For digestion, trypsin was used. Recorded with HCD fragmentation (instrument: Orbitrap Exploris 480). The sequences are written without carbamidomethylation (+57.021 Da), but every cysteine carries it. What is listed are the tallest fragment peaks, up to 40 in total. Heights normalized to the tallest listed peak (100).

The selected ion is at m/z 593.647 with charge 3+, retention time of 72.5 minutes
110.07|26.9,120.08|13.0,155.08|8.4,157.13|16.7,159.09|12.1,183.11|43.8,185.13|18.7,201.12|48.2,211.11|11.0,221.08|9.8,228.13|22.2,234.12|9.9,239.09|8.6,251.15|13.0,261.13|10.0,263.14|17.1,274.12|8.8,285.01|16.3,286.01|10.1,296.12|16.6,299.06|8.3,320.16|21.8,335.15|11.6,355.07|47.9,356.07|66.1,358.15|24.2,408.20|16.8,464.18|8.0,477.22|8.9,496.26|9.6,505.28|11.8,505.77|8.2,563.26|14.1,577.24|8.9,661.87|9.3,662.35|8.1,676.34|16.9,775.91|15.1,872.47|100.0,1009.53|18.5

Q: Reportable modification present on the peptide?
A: The answer is no.

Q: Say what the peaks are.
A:
110.07	immonium H
201.12	a2
211.11	b2-18
335.15	y2
496.26	y8-18^2
563.26	y4
661.87	y11^2
676.34	y5
775.91	y13^2
872.47	y7
1009.53	y8

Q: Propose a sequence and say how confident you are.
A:
#1 EVNNSLLHPVIVECR (very strong)